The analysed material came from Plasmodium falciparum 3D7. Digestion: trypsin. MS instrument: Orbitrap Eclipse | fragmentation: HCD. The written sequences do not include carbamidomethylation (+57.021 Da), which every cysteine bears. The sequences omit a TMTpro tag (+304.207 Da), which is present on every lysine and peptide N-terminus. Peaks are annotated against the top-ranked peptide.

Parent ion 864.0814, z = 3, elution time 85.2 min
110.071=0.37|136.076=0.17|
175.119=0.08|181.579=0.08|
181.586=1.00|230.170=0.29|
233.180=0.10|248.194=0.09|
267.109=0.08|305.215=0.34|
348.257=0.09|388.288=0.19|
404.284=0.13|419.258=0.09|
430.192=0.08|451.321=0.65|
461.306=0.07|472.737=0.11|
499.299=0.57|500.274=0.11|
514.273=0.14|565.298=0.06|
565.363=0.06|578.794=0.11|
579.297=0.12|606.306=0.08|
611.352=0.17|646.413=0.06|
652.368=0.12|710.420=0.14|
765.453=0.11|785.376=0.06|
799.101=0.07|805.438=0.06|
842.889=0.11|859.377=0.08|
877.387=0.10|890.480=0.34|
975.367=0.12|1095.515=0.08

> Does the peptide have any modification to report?
Yes, the following: phosphorylation on S9.

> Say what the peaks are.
{"110.071": "immonium H", "305.215": "intact tag", "404.284": "b1", "451.321": "y1", "514.273": "b6++", "578.794": "b7++", "579.297": "b7++ iso1", "611.352": "y2", "646.413": "b3", "710.420": "y3", "890.480": "b5"}

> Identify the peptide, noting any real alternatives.
VLEEDHEIS[+79.9663]DDDVVCK, probability 99%

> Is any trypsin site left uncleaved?
None.

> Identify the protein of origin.
Pre-mRNA-splicing factor CWC24, putative (PF3D7_1443800, Q8IL33), residues 65 to 80.